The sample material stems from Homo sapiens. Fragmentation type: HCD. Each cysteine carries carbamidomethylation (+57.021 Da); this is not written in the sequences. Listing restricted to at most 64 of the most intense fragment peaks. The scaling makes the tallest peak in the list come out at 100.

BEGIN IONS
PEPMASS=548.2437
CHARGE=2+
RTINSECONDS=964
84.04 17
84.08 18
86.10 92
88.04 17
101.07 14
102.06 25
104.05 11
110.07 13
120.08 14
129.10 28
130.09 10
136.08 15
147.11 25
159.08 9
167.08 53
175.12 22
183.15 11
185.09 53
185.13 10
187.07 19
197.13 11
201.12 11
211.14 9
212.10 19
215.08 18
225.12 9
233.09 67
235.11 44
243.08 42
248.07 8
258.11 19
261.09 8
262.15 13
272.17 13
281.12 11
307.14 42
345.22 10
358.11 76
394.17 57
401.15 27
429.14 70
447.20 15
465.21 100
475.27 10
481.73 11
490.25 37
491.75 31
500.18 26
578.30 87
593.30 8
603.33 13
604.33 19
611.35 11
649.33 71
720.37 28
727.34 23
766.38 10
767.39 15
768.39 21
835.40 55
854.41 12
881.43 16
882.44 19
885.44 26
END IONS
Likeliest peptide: EMDAAIASCK
Match confidence: very strong, 99%
Other contenders: none
Molecular formula: C43H74N12O17S2
Calculated mass: 1094.4736 Da
Bonds covered: 8 of 9
Protein match: Methylmalonate-semialdehyde/malonate-semialdehyde dehydrogenase [acylating], mitochondrial (ALDH6A1, Q02252)
Residues: 78-87
Taxon: Homo sapiens
Precursor neutral mass: 1094.473 Da
Order taken from the database: E1-M2
Interpreted peaks:
mz,ion
465.21,y4
86.10,imm. L/I
578.30,y5
358.11,b3-18
649.33,y6
429.14,b4-18
233.09,a2
394.17,y3
835.40,y8
243.08,b2-18
307.14,y2
720.37,y7
129.10,y1-18
500.18,b5-18
102.06,a1
147.11,y1
187.07,int DA
258.11,int DAA
84.08,imm. K-17
88.04,imm. D
84.04,imm. E-18
447.20,y4-18
104.05,imm. M
185.13,int AI
130.09,y1-17
159.08,int AS
261.09,b2
248.07,int SC